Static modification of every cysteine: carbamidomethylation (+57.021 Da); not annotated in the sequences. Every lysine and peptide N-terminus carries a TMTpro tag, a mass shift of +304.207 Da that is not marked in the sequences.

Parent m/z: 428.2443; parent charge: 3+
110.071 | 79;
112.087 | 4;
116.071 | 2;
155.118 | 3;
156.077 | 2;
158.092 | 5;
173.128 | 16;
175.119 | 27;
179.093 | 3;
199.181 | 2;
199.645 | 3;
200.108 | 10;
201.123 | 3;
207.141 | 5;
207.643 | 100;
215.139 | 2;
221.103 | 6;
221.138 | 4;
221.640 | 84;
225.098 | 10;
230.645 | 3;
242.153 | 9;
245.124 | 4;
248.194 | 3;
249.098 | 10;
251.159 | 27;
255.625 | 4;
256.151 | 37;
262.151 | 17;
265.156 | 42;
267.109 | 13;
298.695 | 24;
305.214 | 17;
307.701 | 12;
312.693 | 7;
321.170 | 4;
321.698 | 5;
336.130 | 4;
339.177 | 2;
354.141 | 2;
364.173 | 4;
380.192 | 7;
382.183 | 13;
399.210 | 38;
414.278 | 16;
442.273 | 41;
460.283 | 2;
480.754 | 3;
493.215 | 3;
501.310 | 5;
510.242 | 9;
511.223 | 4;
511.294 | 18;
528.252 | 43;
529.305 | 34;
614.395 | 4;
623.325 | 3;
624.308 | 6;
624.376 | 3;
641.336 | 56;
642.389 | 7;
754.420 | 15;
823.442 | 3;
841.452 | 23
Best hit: HSLLEHSR (0.99)
Formula: C49[13C]7H92N16[15N]2O16 | Precursor mass error: -0.3 ppm | Cleavages seen: 7 of 7 | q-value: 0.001 | Observed mass: 1281.711 Da | Residues the ladder does not order: none
Matched peaks: 110.071 is immonium H | 112.087 is immonium R-NH3 | 158.092 is y1-NH3 | 173.128 is int. SL-CO | 175.119 is y1 | 200.108 is y3++ | 201.123 is int. SL | 221.640 is b1++ | 225.098 is int. HS | 245.124 is y2-NH3 | 249.098 is int. EH-H2O | 255.625 is y4-H2O++ | 256.151 is b2-H2O++ | 262.151 is y2 | 265.156 is b2++ | 267.109 is int. EH | 305.214 is intact tag | 312.693 is b3-H2O++ | 321.170 is y5++ | 321.698 is b3++ | 336.130 is int. EHS-H2O | 354.141 is int. EHS | 380.192 is int. LEH | 382.183 is y3-NH3 | 399.210 is y3 | 414.278 is a1 | 442.273 is b1 | 501.310 is a2 | 510.242 is y4-H2O | 511.223 is y4-NH3 | 511.294 is b6++ | 528.252 is y4 | 529.305 is b2 | 614.395 is a3 | 623.325 is y5-H2O | 624.308 is y5-NH3 | 624.376 is b3-H2O | 641.336 is y5 | 642.389 is b3 | 754.420 is y6 | 823.442 is y7-H2O | 841.452 is y7

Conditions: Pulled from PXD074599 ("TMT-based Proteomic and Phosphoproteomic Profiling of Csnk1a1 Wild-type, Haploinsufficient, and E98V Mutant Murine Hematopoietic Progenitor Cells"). Taxonomy: Mus musculus. Experimental condition: material: hematopoietic progenitor cells; extract: total proteome; mixed genotypes: Csnk1a1 wild type, heterozygous floxed, haploinsufficient, E98V mutant; fraction: 28. Digestion was done with trypsin. MS/MS on Orbitrap Exploris 480, fragmentation by HCD.